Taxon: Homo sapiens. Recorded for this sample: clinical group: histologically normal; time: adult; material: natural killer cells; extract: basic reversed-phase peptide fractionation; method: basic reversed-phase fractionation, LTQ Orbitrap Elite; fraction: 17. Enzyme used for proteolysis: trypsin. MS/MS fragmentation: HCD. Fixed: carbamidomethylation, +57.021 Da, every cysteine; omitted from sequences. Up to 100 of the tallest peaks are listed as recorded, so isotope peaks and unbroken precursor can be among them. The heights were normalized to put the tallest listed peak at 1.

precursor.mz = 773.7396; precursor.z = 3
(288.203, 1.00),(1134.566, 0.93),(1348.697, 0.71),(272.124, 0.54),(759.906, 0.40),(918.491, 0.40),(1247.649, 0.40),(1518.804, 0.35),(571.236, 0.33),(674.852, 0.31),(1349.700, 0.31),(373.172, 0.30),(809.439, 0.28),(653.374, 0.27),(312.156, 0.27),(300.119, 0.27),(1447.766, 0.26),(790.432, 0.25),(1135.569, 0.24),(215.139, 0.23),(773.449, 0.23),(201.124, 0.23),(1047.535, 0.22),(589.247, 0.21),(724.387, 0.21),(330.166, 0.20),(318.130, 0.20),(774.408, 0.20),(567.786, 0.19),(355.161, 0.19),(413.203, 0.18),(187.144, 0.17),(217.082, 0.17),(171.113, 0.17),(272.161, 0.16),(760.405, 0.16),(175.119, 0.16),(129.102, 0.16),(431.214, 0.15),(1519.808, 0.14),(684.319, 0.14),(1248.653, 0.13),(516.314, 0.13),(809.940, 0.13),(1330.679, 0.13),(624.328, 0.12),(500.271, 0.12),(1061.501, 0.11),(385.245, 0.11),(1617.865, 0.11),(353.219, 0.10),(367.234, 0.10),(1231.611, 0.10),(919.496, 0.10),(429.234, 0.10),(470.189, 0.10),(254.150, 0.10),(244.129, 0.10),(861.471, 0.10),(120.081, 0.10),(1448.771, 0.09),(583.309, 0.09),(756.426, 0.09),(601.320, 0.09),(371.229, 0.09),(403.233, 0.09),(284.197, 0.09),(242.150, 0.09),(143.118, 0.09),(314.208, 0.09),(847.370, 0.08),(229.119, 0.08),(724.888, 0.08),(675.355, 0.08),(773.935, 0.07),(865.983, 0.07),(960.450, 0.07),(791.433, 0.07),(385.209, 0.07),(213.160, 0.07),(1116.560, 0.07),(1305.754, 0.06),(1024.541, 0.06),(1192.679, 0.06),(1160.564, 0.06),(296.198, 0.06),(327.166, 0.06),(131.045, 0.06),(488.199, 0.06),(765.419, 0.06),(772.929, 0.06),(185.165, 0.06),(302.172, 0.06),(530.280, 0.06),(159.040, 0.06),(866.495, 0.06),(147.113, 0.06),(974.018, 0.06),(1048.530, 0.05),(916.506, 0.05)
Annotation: y2 288.20 | y10 1134.57 | y12 1348.70 | b2 272.12 | y14(2+) 759.91 | y8 918.49 | y11 1247.65 | y14 1518.80 | b5-H2O 571.24 | y12(2+) 674.85 | y12 M+1 1349.70 | b3 373.17 | y15(2+) 809.44 | y5 653.37 | int ITD-H2O 312.16 | int TDT-H2O 300.12 | y13 1447.77 | y6 790.43 | y10 M+1 1135.57 | int IT 215.14 | int VT 201.12 | y9 1047.54 | b5 589.25 | y13(2+) 724.39 | int ITD 330.17 | int TDT 318.13 | y10(2+) 567.79 | b3-H2O 355.16 | int IT-CO 187.14 | int TD 217.08 | int VA 171.11 | int AVT 272.16 | y14(2+) M+1 760.41 | y1 175.12 | int ITDT 431.21 | y14 M+1 1519.81 | b6-H2O 684.32 | y11 M+1 1248.65 | y4 516.31 | y15(2+) M+1 809.94 | y12-H2O 1330.68 | y11(2+) 624.33 | int TLVA 385.25 | y15 1617.87 | y8 M+1 919.50 | int DTLV 429.23 | b4-H2O 470.19 | int AVT-H2O 254.15 | a2 244.13 | y7 861.47 | y13 M+1 1448.77 | int VAVT 371.23 | y3 403.23 | int LVA 284.20 | int VA-CO 143.12 | int TLV 314.21 | int LD 229.12 | y13(2+) M+1 724.89 | y12(2+) M+1 675.36 | y16(2+) 865.98 | y6 M+1 791.43 | int LV 213.16 | y10-H2O 1116.56 | y19(2+) 1024.54 | int TLV-H2O 296.20 | a1 131.05 | b4 488.20 | int LV-CO 185.17 | int TIS 302.17 | b1 159.04 | y18(2+) 974.02 | y9 M+1 1048.53 | y17(2+) 916.51
Best match: [+43.0058]-DITDTLVAVTISEGAHHLDLR
Confidence: almost certain
Mods: carbamylation on the N-terminus | Formula: C99H163N29O35 | Error: +4.5 ppm | Share of listed intensity explained: 85% | Backbone bonds with an ion: 20 of 20 | Organism: Homo sapiens | Neutral mass: 2318.197 Da